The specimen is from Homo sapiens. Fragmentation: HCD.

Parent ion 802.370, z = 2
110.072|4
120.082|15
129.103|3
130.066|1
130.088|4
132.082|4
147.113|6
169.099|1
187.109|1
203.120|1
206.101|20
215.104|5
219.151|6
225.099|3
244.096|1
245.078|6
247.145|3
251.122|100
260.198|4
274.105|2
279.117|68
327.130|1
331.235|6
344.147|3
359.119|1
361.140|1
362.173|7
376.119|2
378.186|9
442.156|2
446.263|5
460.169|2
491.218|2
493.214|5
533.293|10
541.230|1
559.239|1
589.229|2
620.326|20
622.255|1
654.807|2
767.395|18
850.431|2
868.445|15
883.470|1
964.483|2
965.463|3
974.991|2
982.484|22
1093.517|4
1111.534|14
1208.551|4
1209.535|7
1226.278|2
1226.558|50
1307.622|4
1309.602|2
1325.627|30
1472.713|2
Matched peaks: F immonium 120.082, y1-H2O+ 129.103, y1-NH3+ 130.088, y1+ 147.113, VD-CO internal 187.109, VD internal 215.104, FV-CO internal 219.151, EN internal 244.096, DE internal 245.078, FV internal 247.145, a2+ 251.122, y2+ 260.198, SDA internal 274.105, b2+ 279.117, y3+ 331.235, VDE internal 344.147, DEN internal 359.119, FVD internal 362.173, b3+ 378.186, y4+ 446.263, DENT internal 460.169, FVDE internal 491.218, b4+ 493.214, y5+ 533.293, y6+ 620.326, b5+ 622.255, y12-NH3++ 654.807, y7+ 767.395, y8-H2O+ 850.431, y8+ 868.445, y9-H2O+ 964.483, y9-NH3+ 965.463, y9+ 982.484, y10-H2O+ 1093.517, y10+ 1111.534, y11-H2O+ 1208.551, y11-NH3+ 1209.535, y11+ 1226.558, y12-H2O+ 1307.622, y12+ 1325.627, y13+ 1472.713
Putative IDs:
  MFVDENTFSSDALK (confident)
Modifications: none; Elemental formula: C70H106N16O25S; Theoretical neutral mass: 1602.7236 Da; Bonds covered: 13 of 13; Organism: Homo sapiens; Neutral mass: 1602.725 Da; Order not shown by the fragments: none